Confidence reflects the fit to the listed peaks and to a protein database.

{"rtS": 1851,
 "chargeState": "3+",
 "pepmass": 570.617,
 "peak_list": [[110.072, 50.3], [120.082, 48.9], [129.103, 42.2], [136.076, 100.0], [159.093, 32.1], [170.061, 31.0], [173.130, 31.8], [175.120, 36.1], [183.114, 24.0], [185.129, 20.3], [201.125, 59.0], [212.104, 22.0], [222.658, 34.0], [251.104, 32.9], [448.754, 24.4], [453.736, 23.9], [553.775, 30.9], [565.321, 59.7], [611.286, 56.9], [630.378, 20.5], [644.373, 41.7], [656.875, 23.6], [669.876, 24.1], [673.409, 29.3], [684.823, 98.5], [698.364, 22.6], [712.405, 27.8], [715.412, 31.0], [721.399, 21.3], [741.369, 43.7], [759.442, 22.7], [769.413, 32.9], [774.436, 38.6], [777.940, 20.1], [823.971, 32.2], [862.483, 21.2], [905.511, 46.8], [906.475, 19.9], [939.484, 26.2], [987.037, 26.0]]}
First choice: EVIFDAEHFFDGRK
Probability correct: 90%
Runners-up: nothing close
Modifications: none; Molecular formula: C79H112N20O23; Theoretical neutral mass: 1708.8209 Da; Bonds covered: 6 of 13; Organism: Acididesulfobacillus acetoxydans
Fragment matches:
mz,ion
769.41,y6
906.48,y7
453.74,y7++
553.78,y9++
611.29,y10++
684.82,y11++
741.37,y12++
129.10,y1-H2O
201.13,a2
110.07,imm. H
120.08,imm. F

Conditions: Species: Acididesulfobacillus acetoxydans. Experimental condition: strain: DSM 29876; material: cells; medium: anoxic basal medium with glycerol and yeast extract; time: mid-exponential phase; treatment: nitrate as electron acceptor (20 mM nitrate). Proteins were cut into peptides with trypsin. These are HCD spectra acquired on Orbitrap Exploris 480.